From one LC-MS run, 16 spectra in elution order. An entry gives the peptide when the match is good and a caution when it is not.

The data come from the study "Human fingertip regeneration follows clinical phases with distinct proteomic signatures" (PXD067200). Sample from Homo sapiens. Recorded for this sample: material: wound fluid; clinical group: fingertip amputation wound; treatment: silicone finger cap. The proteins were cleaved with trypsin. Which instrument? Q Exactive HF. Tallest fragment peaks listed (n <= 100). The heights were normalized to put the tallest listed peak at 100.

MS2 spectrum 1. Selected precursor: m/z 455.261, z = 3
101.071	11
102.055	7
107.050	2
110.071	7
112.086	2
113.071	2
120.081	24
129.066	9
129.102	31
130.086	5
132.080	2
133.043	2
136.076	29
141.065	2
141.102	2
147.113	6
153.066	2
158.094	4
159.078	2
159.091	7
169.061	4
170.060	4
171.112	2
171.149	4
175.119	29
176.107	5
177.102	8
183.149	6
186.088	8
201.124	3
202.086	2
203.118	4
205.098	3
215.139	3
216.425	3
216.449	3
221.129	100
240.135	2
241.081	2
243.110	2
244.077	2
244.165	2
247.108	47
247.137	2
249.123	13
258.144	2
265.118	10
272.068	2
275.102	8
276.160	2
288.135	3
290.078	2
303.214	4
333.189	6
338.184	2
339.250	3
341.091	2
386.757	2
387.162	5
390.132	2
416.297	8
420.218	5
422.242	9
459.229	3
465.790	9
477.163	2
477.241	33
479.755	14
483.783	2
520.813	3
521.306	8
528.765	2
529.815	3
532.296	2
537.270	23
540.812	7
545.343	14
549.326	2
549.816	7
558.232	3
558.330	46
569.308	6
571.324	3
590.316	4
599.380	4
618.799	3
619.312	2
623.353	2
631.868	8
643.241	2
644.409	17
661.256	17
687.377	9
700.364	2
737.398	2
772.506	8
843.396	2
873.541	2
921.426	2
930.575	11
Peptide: TFGGGTK(+57.02)LEIKR
How sure: fair, 70%
Peak labels: 102.055 imm E, 112.086 imm R-NH3, 120.081 imm F, 158.094 y1-NH3, 175.119 y1, 221.129 a2, 249.123 b2, 288.135 b3-H2O, 303.214 y2, 416.297 y3, 520.813 y9-H2O^2, 521.306 y9-NH3^2, 529.815 y9^2, 545.343 y4, 549.326 y10-H2O^2, 549.816 y10-NH3^2, 558.330 y10^2, 623.353 y11-NH3^2, 631.868 y11^2

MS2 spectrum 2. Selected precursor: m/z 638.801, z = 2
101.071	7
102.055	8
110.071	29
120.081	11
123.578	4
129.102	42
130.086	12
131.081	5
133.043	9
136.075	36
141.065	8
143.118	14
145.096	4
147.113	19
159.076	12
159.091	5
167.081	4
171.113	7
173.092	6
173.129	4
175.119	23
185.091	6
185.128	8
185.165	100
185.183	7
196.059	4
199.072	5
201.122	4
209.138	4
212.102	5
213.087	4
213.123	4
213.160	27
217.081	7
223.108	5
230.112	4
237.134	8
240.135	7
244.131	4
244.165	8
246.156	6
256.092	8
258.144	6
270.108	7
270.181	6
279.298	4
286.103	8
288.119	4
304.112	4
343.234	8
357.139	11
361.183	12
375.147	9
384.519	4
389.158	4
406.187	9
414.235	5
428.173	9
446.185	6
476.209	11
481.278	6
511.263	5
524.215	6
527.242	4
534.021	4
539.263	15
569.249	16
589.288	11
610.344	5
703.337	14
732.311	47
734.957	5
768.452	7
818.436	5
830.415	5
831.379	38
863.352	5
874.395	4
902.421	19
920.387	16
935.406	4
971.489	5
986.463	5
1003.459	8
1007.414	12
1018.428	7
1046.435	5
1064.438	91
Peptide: VIGSGC(+57.02)NLDS(+27.99)AR
How sure: good, 90%
Mods: carbamidomethylation on C6 and formylation on S10 | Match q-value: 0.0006
Peak labels: 133.043 imm C(cam), 175.119 y1, 185.165 a2, 213.160 b2, 240.135 internal IGS-H2O, 246.156 y2, 258.144 internal IGS, 270.181 b3, 361.183 y3, 414.235 b5, 476.209 y4, 524.215 y10-NH3^2, 589.288 y5, 703.337 y6, 920.387 y8, 1007.414 y9, 1046.435 y10-H2O, 1064.438 y10

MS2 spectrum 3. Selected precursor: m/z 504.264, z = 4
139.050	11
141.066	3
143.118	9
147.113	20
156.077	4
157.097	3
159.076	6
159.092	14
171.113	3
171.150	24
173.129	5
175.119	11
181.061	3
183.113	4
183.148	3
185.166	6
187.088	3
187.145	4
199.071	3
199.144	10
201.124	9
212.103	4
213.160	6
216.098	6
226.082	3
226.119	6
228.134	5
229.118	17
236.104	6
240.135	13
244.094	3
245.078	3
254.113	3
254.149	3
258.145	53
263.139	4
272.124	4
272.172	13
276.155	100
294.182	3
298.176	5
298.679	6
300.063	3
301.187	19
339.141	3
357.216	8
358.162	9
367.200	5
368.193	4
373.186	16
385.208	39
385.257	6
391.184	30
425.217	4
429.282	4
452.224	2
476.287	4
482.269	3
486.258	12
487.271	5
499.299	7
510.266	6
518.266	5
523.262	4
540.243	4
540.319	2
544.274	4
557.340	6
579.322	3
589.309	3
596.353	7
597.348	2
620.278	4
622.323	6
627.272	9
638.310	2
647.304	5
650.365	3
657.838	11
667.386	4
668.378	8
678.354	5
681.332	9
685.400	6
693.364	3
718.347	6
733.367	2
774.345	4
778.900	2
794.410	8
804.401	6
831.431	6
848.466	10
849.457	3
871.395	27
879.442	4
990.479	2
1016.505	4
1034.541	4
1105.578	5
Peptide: ASQGISSYLAWYQQKPGK selected as M+2
How sure: good, 90%
Mods: none | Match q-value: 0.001
Peak labels: 141.066 b2-H2O, 147.113 y1, 159.076 b2, 159.092 imm W, 301.187 y3, 429.282 y4, 540.319 y5-NH3, 544.274 b6, 557.340 y5, 668.378 y6-NH3, 685.400 y6, 831.431 y7-NH3, 848.466 y7, 1034.541 y8, 1105.578 y9

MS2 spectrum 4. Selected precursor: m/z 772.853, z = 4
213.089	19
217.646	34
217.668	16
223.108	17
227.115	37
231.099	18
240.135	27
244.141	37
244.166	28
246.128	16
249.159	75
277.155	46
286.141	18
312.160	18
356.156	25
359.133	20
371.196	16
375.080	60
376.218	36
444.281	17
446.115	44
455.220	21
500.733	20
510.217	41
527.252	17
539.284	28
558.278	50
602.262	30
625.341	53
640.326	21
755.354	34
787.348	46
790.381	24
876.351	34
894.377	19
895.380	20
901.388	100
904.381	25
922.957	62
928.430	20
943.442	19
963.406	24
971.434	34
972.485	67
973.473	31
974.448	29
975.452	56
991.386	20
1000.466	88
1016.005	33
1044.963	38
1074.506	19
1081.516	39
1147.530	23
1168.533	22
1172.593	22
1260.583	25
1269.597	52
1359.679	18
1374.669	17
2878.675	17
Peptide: unidentified

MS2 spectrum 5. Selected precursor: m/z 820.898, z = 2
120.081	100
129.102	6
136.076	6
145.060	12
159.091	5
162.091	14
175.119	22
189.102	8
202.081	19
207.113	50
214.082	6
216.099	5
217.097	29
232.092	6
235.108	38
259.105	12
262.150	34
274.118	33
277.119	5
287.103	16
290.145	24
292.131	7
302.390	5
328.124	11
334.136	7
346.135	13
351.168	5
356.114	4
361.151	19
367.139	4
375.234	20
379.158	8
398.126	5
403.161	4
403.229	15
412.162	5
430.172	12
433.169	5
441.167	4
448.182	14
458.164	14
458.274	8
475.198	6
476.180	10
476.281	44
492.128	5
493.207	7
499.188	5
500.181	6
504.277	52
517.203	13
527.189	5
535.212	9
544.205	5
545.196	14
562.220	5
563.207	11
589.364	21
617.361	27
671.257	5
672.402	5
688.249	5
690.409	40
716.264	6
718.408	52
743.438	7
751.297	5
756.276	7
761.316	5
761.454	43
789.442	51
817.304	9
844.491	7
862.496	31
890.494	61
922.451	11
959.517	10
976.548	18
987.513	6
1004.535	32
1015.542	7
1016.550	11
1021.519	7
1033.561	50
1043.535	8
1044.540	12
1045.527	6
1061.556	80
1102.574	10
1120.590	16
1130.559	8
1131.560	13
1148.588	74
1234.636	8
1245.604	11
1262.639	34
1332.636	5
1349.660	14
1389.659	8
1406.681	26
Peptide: FSGSNSGNT(+27.99)ATLTISR
How sure: tentative, 40%
Next best: FSGSNSGNTATLTIS(+27.99)R - speculative, 20%; FSGSNSGNTAT(+27.99)LTISR - speculative, 15%; FSGSNSGNTATLT(+27.99)ISR - speculative, 10%
Peak labels under the best match: 120.081 imm F, 145.060 internal SG, 175.119 y1, 202.081 internal SN, 207.113 a2, 214.082 internal SGS-H2O, 217.097 b2-H2O, 232.092 internal SGS, 235.108 b2, 259.105 internal GSN, 262.150 y2, 274.118 b3-H2O, 292.131 b3, 346.135 internal SGSN, 351.168 a4, 361.151 b4-H2O, 375.234 y3, 379.158 b4, 458.274 y4-H2O, 475.198 b5-H2O, 476.180 b5-NH3, 476.281 y4, 493.207 b5, 562.220 b6-H2O, 563.207 b6-NH3, 589.364 y5, 672.402 y6-H2O, 690.409 y6, 743.438 y7-H2O, 751.297 b8, 761.454 y7, 890.494 y8, 987.513 y9-NH3, 1004.535 y9, 1043.535 y10-H2O, 1044.540 y10-NH3, 1061.556 y10, 1131.560 y11-NH3, 1148.588 y11, 1245.604 y12-NH3, 1262.639 y12, 1332.636 y13-NH3, 1349.660 y13, 1389.659 y14-NH3, 1406.681 y14

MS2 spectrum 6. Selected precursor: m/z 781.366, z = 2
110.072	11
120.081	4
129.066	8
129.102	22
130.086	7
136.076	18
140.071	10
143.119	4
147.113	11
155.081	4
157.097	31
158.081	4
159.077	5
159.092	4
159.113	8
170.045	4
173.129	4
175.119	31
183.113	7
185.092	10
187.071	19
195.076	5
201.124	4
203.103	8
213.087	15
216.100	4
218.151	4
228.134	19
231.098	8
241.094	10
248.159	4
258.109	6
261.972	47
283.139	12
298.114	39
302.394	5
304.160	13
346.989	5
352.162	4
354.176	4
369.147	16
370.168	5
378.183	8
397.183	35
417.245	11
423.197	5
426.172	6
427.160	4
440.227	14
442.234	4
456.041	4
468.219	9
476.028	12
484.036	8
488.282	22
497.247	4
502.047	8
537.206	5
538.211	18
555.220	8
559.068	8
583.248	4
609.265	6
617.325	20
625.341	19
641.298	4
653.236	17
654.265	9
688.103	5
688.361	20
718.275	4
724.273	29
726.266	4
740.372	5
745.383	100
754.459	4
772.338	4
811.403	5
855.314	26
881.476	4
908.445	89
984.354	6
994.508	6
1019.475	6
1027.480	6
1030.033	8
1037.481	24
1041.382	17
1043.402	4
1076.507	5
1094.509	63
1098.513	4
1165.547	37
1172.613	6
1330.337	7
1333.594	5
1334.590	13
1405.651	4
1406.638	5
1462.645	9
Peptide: no confident match

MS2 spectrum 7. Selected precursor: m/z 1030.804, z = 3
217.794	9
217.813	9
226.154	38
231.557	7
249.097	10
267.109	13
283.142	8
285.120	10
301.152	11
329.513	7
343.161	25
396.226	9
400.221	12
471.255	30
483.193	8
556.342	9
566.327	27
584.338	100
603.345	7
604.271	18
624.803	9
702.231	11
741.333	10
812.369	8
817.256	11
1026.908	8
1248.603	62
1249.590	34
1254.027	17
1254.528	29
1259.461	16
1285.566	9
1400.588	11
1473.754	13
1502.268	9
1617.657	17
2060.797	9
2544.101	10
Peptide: AVGDKLPEC(+57.02)EADDGC(+57.02)PKPPEIAHGYVEH
How sure: good, 90%
Mods: carbamidomethylation on C9 and carbamidomethylation on C15 | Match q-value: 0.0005
Peak labels: 226.154 internal PK, 267.109 y2-H2O, 285.120 y2, 301.152 internal GDK, 343.161 b4, 400.221 internal VGDK, 471.255 b5, 556.342 a6, 566.327 b6-H2O, 584.338 b6, 604.271 y5, 624.803 y11^2, 741.333 y6, 812.369 y7, 1248.603 y11, 1254.027 y22^2, 1254.528 y22^2+i, 1285.566 b12, 1400.588 b13, 1473.754 y13, 1617.657 b15

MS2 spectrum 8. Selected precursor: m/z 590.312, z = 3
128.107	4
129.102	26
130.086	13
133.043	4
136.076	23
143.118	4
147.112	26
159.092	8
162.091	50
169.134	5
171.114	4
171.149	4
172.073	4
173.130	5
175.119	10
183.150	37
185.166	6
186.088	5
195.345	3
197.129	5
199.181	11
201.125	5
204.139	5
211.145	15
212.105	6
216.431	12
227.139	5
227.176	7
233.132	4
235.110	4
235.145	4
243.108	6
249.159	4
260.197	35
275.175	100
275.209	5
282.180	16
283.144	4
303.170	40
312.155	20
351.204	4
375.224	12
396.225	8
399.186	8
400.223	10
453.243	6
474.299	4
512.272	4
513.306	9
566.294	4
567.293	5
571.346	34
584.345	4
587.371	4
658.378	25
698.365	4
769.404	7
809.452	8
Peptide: (+26.02)-LYPIANGNNQSPVDIK
How sure: good, 85%
Mods: an acetaldehyde adduct on the N-terminus | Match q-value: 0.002
Peak labels: 129.102 y1-H2O, 130.086 y1-NH3, 136.076 imm Y, 147.112 y1, 169.134 internal PV-CO, 172.073 internal NG, 183.150 internal PI-CO, 186.088 internal AN, 197.129 internal PV, 211.145 internal PI, 243.108 internal NQ, 260.197 y2, 275.175 a2, 282.180 internal PIA, 303.170 b2, 312.155 internal PVD, 375.224 y3, 396.225 internal PIAN, 399.186 internal SPVD, 400.223 b3, 453.243 internal PIANG, 513.306 b4, 567.293 internal PIANGN, 571.346 y5, 584.345 b5, 658.378 y6, 769.404 y7-NH3

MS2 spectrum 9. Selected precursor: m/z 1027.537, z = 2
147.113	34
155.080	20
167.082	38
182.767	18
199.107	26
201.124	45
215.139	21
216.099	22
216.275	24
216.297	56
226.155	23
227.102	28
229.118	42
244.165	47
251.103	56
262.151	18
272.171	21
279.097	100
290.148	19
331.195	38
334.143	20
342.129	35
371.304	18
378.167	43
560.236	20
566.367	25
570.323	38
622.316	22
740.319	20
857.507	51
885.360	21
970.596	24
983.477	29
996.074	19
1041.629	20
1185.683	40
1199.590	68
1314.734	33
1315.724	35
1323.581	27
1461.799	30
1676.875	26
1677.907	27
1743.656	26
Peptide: DYVSQFEGSALGK(+57.02)QLNLK
How sure: fair, 65%
Peak labels: 147.113 y1, 251.103 a2, 279.097 b2, 378.167 b3, 740.319 b6, 857.507 y7, 970.596 y8, 1041.629 y9, 1185.683 y11, 1314.734 y12, 1461.799 y13, 1676.875 y15

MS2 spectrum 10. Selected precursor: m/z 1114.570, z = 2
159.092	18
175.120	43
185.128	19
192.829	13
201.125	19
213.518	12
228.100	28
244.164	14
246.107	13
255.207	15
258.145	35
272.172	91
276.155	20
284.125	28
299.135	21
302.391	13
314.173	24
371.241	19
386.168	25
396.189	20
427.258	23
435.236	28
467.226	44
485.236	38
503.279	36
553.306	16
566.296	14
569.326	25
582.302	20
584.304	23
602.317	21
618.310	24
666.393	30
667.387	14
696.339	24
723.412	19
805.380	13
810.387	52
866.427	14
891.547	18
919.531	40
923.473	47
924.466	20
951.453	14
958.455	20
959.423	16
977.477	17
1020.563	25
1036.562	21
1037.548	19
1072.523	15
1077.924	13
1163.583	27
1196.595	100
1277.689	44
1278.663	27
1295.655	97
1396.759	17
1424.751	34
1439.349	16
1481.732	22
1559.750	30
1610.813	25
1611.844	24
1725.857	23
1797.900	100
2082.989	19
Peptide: unassigned

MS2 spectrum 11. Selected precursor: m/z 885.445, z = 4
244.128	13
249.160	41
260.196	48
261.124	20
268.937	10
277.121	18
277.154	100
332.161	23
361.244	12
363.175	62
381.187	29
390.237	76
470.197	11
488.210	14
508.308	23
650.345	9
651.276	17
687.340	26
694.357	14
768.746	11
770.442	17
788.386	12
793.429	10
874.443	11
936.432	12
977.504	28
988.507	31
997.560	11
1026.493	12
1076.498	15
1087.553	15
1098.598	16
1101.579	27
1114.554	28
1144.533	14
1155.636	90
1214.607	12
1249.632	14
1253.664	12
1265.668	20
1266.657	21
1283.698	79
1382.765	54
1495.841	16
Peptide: DKHPDLPLAVYHVSGEFAM(+15.99)LWHGAQAGAFDLK selected as M+2
How sure: fair, 80%
Next best: DKHPDLPLAVYHVSGEFAMLW(+15.99)HGAQAGAFDLK selected as M+2 - speculative, 5%
Peak labels under the best match: 244.128 b2, 260.196 y2, 332.161 internal AM(+15.99)L, 363.175 b3-H2O, 381.187 b3, 650.345 y6, 977.504 y10, 1026.493 y19^2, 1114.554 y11, 1144.533 y21^2, 1249.632 b11

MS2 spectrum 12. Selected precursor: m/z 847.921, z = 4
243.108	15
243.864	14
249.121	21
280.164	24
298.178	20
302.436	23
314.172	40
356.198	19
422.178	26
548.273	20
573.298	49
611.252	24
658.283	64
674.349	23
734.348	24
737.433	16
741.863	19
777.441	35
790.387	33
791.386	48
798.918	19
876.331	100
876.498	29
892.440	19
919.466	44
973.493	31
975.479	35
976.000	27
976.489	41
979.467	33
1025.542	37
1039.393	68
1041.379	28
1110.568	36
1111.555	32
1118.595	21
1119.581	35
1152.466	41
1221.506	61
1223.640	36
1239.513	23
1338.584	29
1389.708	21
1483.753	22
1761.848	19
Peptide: RM(+15.99)PC(+57.02)AEDYLSVVLNQLC(+57.02)VLHEK(+43.01)TPVSDR
How sure: speculative, 35%
Peak labels: 243.108 internal NQ, 280.164 internal TPV-H2O, 298.178 internal TPV, 573.298 y5, 611.252 b10-H2O^2, 674.349 y6, 790.387 y13-NH3^2, 798.918 y13^2, 876.331 b7, 976.489 y16^2, 1039.393 b8, 1110.568 y19-NH3^2, 1111.555 y9, 1152.466 b9, 1221.506 b10-H2O, 1239.513 b10, 1338.584 b11, 1483.753 y12

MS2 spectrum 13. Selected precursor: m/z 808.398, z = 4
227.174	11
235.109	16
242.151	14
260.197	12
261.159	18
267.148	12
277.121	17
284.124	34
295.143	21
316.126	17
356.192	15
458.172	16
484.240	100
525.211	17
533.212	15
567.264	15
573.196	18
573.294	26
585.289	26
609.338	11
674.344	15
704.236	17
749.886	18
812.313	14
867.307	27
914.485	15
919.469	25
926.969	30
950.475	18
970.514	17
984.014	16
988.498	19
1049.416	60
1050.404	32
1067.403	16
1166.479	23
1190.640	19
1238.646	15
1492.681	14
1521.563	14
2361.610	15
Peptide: MPC(+57.02)AEDYLSVVLNQLC(+57.02)VLHEK(+57.02)TPVSDR
How sure: speculative, 25%
Next best: MPC(+57.02)AEDYLSVVLNQLC(+57.02)VLHE(+57.02)KTPVSDR - speculative, 10%
Peak labels under the best match: 356.192 internal LNQ, 458.172 internal PC(+57.02)AE, 573.196 internal PC(+57.02)AED, 573.294 y5, 674.344 y6, 704.236 b6, 867.307 b7, 926.969 y15^2, 988.498 y8, 1049.416 b9-H2O, 1067.403 b9, 1166.479 b10, 1238.646 y10, 1492.681 b13

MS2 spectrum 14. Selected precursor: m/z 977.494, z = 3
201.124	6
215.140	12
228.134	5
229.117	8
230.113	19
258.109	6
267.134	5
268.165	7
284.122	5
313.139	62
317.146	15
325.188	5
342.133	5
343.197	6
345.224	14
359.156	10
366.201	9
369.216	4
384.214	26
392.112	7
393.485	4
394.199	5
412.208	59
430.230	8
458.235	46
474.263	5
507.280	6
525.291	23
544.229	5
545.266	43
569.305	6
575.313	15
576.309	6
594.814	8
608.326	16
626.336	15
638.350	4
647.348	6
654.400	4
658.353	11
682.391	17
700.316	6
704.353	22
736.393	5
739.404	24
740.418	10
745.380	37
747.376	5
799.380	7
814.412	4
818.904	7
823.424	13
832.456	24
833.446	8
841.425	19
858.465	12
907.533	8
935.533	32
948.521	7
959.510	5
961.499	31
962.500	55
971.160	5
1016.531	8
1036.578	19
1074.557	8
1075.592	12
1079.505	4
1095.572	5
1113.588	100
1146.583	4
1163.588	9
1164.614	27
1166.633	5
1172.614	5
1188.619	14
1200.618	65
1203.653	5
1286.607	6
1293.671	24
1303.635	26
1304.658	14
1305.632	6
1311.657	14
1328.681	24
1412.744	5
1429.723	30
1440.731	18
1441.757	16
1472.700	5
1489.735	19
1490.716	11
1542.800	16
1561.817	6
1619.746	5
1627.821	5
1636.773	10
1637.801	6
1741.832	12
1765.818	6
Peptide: no peptide assigned

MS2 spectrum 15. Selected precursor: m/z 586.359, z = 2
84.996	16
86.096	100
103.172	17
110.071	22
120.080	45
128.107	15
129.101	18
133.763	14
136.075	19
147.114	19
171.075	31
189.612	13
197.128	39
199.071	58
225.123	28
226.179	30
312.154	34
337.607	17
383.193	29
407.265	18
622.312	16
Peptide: (+26.02)-DGLAVLGIFLK
How sure: fair, 65%
Next best: (+26.02)-DGIAVIGIFLK - speculative, 20%
Peak labels under the best match: 86.096 imm L/I, 120.080 imm F, 129.101 y1-H2O, 147.114 y1, 171.075 a2, 199.071 b2, 312.154 b3, 383.193 b4, 407.265 y3

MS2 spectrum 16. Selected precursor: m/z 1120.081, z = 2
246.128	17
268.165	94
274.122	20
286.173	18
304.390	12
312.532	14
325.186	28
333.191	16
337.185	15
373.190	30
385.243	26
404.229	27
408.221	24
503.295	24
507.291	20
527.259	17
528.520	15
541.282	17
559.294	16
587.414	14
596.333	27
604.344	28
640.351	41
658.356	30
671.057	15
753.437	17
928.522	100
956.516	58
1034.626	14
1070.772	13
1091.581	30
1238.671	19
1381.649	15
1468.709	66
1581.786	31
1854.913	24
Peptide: ATLVC(+57.02)LIS(+27.99)DFYPGAVTVAWK
How sure: good, 85%
Mods: carbamidomethylation on C5 and formylation on S8 | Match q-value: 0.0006
Peak labels: 246.128 internal C(+57.02)L-CO, 268.165 b3-H2O, 274.122 internal C(+57.02)L, 286.173 b3, 325.186 internal PGAV, 333.191 y2, 373.190 internal LVC(+57.02), 385.243 b4, 404.229 y3, 503.295 y4, 527.259 b5-H2O, 604.344 y5, 640.351 b6-H2O, 658.356 b6, 753.437 b7-H2O, 928.522 y9, 1091.581 y10, 1238.671 y11, 1468.709 y13, 1581.786 y14, 1854.913 y16